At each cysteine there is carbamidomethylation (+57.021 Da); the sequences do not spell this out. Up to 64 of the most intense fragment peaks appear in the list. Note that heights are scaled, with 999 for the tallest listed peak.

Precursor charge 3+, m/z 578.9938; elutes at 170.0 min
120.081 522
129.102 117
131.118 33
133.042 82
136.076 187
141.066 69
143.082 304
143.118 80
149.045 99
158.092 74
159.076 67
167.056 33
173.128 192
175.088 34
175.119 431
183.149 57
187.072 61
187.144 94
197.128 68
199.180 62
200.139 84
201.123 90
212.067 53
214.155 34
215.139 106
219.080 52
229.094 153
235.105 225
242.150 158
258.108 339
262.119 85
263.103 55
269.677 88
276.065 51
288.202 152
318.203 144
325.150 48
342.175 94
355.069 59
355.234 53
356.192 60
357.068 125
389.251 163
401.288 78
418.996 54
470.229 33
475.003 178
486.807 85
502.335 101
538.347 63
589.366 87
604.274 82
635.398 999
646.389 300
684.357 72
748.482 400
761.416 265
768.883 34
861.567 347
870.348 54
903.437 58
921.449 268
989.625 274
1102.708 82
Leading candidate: AADFNNLQILPHILR (99%)
PTMs: none
Elemental formula: C79H127N23O21
Monoisotopic mass: 1733.9577 Da
Mass error: +1.1 ppm
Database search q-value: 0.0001
Neutral mass: 1733.960 Da
Peaks accounted for:
175.119  y1
288.202  y2
401.288  y3
538.347  y4
269.677  y4 2+
635.398  y5
318.203  y5 2+
748.482  y6
861.567  y7
989.625  y8
1102.708  y9
143.082  b2
258.108  b3
158.092  y1-NH3
486.807  y8-NH3 2+
159.076  internal AD-CO
187.072  internal AD
214.155  internal LQ-CO
229.094  internal NN
242.150  internal LQ
262.119  internal FN
263.103  internal DF
342.175  internal NNL
355.234  internal LQI
356.192  internal NLQ
120.081  immonium F
Likely also present: LTSAESLLCDGSITLR, 3+, precursor 579.30. Ions: b2 215.139, y3 389.251, y4 502.335, y5 589.366, y6 646.389, y7 761.416, y8 921.449

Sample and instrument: Stable isotope probing with 13C-bicarbonate combined with metaproteomics was used to follow carbon transfer from the cyanobacterium Candidatus Phormidium alkaliphilum to heterotrophic members of an alkaliphilic soda-lake consortium. Cultures from a stirred photobioreactor received 2% 13C bicarbonate under a 16:8 h light:dark cycle. Samples were taken initially and at the end of each day and night over two days. Sample conditions: organism: cyanobacterial consortium (Candidatus Phormidium alkaliphilum with heterotrophic bacteria); material: cell pellet; treatment: 13C-bicarbonate (2% 13C); setting: stirred photobioreactor, 16:8 h light:dark. Protein cleavage by trypsin. Measured on Q Exactive (HCD).